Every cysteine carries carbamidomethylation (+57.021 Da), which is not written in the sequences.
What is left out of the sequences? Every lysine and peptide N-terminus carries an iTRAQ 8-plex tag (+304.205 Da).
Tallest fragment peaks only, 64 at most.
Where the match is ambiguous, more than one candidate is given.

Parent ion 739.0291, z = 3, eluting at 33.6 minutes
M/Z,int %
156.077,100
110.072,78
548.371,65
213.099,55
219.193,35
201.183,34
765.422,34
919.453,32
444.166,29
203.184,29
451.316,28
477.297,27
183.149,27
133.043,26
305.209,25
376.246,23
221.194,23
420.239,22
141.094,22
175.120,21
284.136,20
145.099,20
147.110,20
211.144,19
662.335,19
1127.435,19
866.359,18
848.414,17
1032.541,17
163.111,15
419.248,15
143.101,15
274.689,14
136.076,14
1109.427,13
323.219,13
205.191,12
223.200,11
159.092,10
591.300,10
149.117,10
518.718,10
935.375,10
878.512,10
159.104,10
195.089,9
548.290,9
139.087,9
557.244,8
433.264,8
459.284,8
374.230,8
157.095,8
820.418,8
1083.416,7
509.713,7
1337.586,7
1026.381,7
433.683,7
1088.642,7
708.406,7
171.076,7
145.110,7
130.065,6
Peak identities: y1 (451.316), y2 (548.371), y2++ (274.689), y3 (708.406), y4 (765.422), y5 (878.512), y7 (1088.642), b1 (420.239), b3 (591.300), b5 (866.359), b6 (1026.381), b7 (1127.435), b9 (1337.586), b7-H2O (1109.427), Imm-C(cam) (133.043)
Top candidate: DGNCDCTPLLGCPK (secure)
Modified residues: only the fixed ones
Formula: C77[13C]14H151N25[15N]2O30S3
Calculated mass: 2214.0693 Da
Precursor error: -1.7 ppm
Protein match: Kazal-type proteinase inhibitor (Q673H2)
Taxon: Penaeus vannamei
Order taken from the database: G2-N3, C4-D5, P8-L9

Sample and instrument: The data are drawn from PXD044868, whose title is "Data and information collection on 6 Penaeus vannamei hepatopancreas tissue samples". Source organism: Penaeus vannamei. Sample conditions: material: hepatopancreas; treatment: white spot syndrome virus infection; time: 12 h post infection. Protease used: trypsin. Acquisition was done on Q Exactive HF.